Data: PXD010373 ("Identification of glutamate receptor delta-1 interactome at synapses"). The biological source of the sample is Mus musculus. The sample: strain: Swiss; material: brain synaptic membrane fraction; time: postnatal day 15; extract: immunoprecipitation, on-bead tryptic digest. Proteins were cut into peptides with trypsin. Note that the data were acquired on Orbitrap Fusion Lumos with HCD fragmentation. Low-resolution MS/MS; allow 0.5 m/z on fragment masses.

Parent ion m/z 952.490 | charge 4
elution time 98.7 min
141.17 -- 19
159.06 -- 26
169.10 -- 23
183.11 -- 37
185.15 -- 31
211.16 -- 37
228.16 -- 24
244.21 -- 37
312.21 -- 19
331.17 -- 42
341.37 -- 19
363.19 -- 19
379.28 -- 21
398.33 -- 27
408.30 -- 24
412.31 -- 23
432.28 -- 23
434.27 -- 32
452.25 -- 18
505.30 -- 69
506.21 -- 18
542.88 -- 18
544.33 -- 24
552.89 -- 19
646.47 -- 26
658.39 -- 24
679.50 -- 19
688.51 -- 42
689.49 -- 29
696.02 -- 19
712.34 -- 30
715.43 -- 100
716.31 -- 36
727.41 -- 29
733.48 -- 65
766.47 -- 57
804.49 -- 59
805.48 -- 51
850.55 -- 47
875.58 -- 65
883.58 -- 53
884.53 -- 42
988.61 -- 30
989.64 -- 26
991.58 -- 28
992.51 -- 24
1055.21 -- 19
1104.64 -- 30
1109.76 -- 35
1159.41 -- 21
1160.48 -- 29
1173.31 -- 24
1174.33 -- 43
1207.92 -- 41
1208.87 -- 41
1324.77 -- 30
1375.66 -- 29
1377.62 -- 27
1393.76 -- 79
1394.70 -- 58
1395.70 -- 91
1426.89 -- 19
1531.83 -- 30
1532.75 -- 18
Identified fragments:
244.21,y2
331.17,y3
432.28,y4
646.47,y6
733.48,y7
804.49,y8
875.58,y9
988.61,y10
1531.83,y15
766.47,y15(2+)
850.55,y17(2+)
1159.41,y24(2+)
1207.92,y25(2+)
658.39,b6
1104.64,b9
552.89,b9(2+)
1393.76,b12
169.10,b2-NH3
412.31,b4-H2O
1375.66,b12-H2O
159.06,immonium W
1394.70,b12 13C
1532.75,y15 13C
ID: KGEDLDFWLSTTPPPAAAPIPAPSTEELAASTITSPK
P(correct): 0.90
Alternative assignments: none in contention
PTMs: none | Calculated mass: 3805.9302 Da | Explained intensity: 39% | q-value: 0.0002